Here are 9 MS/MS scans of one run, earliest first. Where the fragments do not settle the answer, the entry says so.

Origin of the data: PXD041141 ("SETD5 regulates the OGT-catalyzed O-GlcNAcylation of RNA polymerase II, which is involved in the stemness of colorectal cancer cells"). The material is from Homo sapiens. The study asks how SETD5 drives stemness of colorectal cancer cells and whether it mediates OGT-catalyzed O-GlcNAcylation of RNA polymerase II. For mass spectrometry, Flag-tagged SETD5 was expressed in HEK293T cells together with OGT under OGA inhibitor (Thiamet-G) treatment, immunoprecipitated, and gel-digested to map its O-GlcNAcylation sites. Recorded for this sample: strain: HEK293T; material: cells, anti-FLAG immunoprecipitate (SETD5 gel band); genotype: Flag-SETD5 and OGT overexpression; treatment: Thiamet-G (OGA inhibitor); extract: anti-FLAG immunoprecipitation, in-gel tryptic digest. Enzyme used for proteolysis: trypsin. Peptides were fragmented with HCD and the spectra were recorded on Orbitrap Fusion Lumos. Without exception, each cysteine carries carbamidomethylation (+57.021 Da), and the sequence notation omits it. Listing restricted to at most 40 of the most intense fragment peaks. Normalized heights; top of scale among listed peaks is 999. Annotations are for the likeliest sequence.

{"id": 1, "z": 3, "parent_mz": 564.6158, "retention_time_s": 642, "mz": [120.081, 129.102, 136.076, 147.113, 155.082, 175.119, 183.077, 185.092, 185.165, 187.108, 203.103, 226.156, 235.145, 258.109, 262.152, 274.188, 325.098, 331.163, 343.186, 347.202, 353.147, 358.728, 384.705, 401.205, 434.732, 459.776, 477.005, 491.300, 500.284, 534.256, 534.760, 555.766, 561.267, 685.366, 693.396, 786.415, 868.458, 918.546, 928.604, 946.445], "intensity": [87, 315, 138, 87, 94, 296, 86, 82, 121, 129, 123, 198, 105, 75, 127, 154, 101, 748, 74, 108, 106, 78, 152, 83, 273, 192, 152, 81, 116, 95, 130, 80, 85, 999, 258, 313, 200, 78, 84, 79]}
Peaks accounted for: none made
Proposed sequence: none found

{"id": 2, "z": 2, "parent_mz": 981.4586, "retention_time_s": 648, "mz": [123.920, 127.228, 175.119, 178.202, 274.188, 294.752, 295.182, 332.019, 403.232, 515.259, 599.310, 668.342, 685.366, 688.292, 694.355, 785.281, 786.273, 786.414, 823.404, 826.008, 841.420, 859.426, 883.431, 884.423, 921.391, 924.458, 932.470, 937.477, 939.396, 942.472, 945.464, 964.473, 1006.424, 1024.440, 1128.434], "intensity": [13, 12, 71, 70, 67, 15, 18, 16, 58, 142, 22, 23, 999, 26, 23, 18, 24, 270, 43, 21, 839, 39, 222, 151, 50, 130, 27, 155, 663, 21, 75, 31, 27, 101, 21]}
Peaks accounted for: none made
Proposed sequence: unassigned

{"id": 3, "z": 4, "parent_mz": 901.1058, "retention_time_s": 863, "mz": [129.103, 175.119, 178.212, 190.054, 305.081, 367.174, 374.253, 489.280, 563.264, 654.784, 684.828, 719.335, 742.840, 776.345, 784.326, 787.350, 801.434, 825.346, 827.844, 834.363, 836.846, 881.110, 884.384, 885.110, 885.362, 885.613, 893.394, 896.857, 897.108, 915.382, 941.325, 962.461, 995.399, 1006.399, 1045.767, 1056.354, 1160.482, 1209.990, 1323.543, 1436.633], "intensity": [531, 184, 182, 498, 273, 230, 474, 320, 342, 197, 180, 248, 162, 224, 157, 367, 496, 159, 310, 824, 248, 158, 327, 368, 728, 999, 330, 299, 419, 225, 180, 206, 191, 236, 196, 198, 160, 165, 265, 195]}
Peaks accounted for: none made
Proposed sequence: none found

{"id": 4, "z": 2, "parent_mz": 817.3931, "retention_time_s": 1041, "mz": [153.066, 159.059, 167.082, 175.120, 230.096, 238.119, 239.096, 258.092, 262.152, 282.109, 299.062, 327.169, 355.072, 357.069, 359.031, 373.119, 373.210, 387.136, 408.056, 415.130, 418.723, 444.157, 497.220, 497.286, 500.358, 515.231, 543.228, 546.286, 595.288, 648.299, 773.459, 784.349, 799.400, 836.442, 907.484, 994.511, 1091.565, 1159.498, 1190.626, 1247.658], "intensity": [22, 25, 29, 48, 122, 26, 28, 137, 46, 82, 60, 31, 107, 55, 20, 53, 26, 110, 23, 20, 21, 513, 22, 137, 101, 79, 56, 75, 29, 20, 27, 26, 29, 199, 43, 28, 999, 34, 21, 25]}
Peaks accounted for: none made
Proposed sequence: unknown

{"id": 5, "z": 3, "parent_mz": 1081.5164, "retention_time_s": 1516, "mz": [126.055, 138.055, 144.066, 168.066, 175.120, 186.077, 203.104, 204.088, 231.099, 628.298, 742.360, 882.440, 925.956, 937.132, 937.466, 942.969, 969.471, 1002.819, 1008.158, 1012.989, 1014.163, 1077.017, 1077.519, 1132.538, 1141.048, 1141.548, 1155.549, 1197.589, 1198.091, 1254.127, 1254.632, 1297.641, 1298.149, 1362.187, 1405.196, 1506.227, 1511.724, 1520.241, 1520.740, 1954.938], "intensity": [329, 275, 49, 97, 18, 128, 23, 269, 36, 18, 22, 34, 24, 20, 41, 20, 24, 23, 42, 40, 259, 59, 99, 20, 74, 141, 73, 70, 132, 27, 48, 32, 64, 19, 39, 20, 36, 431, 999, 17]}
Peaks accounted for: none made
Proposed sequence: unknown

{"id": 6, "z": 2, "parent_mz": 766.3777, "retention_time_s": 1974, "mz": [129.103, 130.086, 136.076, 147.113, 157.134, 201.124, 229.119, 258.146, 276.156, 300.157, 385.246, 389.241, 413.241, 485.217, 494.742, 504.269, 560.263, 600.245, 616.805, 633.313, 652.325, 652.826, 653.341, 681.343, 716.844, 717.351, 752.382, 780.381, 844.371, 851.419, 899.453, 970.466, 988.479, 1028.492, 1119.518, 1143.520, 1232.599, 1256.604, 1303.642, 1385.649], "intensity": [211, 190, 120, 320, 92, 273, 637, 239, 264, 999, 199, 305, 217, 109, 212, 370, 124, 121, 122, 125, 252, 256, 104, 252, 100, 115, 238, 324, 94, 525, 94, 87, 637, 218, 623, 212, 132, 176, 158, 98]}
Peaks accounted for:
| m/z | ion |
|---|---|
| 129.103 | y1-H2O |
| 130.086 | y1-NH3 |
| 147.113 | y1 |
| 258.146 | b2 |
| 504.269 | y4 |
| 633.313 | y5 |
| 899.453 | b8 |
| 1028.492 | b9 |
| 1256.604 | y11-H2O |
| 1385.649 | b12 |
Proposed sequence: KEAELDVNEELDK
Confidence in the match: 70%
Probably co-isolated: VEAIMHAFENLEK/2 at m/z 765.89, with b2 229.119, y2 276.156, b3 300.157, y3 389.241, b4 413.241, b6 681.343, b7 752.382

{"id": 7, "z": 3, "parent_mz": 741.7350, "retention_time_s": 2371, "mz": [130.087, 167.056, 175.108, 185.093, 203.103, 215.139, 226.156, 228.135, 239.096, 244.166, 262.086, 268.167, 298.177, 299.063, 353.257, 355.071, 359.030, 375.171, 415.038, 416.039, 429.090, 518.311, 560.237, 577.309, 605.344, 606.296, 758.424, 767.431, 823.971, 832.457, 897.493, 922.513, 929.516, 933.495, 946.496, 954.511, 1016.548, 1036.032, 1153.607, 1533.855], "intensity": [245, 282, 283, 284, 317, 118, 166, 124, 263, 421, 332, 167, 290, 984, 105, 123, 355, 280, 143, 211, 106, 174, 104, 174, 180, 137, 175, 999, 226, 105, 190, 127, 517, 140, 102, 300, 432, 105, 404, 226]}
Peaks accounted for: none made
Proposed sequence: none found

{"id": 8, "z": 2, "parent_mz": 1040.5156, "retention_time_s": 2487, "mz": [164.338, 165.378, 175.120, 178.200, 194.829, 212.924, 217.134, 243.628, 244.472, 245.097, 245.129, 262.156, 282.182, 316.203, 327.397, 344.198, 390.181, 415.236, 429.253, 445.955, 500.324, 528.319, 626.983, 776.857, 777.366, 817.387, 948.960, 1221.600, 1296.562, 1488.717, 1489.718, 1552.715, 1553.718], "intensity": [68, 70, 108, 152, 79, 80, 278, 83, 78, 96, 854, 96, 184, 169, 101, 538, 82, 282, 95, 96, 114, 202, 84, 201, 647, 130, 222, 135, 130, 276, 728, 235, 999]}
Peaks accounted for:
| m/z | ion |
|---|---|
| 175.120 | y1 |
| 282.182 | b3 |
| 429.253 | b4 |
| 500.324 | a5 |
| 528.319 | b5 |
| 776.857 | y12²⁺ |
| 817.387 | y6 |
| 1221.600 | y9 |
| 1488.717 | y12-CH4SO |
| 1552.715 | y12 |
Proposed sequence: ALPFVPM[Oxidation]SYQLSQTYYR
Confidence in the match: 90%
Formula: C97H142N22O27S
Bond coverage: 6 of 16
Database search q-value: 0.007
Source protein: General transcription factor 3C polypeptide 1 (GTF3C1, Q12789)
Location: 1493-1509

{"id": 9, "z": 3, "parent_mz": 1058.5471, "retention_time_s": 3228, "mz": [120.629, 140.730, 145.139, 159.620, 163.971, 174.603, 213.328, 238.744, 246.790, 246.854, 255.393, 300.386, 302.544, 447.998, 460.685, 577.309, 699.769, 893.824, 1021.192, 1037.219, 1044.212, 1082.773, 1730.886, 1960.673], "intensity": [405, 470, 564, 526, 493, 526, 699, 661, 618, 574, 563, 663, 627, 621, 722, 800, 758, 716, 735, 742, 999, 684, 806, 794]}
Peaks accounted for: none made
Proposed sequence: no peptide assigned